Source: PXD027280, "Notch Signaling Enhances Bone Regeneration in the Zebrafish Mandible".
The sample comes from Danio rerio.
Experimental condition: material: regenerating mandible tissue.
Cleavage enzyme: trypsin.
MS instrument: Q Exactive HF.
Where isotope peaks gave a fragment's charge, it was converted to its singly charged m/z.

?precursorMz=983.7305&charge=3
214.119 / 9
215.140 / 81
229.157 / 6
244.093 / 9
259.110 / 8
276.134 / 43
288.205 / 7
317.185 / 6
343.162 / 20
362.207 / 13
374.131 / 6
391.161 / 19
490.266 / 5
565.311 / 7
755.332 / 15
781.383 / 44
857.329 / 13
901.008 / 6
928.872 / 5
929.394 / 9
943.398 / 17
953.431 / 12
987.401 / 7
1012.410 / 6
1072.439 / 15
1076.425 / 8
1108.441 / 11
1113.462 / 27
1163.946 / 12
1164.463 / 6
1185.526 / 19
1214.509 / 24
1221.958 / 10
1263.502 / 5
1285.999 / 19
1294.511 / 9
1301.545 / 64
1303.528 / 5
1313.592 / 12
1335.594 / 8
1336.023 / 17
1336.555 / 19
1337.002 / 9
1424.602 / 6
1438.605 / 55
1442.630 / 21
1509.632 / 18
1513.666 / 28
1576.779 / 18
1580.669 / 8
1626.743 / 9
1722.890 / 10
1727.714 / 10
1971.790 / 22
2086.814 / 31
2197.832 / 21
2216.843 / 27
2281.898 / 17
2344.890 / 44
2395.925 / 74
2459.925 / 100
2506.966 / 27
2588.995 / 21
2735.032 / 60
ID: TLFQDEEDDEM[Oxidation]AAHSTC[Carbamidomethyl]GDSEYNLR (0.99)
Modified residues: oxidation on M11 and carbamidomethylation on C17 | Calculated mass: 2948.1713 Da | Matched intensity: 68% | Bonds covered: 19 of 24 | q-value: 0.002 | Protein's organism: Danio rerio
Peaks accounted for: y_21 (2459.925), b_2 (215.140), y_21-CH4SO (2395.925), y_11 (1301.545), y_23 (2735.032), y_12 (1438.605), y_20 (2344.890), y_6 (781.383), int. FQ (276.134), y_18 (2086.814), y_9 (1113.462), y_10 (1214.509), y_17 (1971.790), y_19-H2O (2197.832), int. FQD (391.161), y_22-NH3++ (1285.999), y_13 (1509.632), y_13++ (755.332), b_3 (362.207), y_8 (953.431), y_20-H2O++ (1163.946), y_19++ (1108.441), y_15 (1727.714), y_21-NH3++ (1221.958), int. QD (244.093), y_22++ (1294.511), y_19-CH4SO++ (1076.425), y_14 (1580.669), y_4 (565.311), y_2 (288.205), b_4 (490.266), y_16++ (928.872)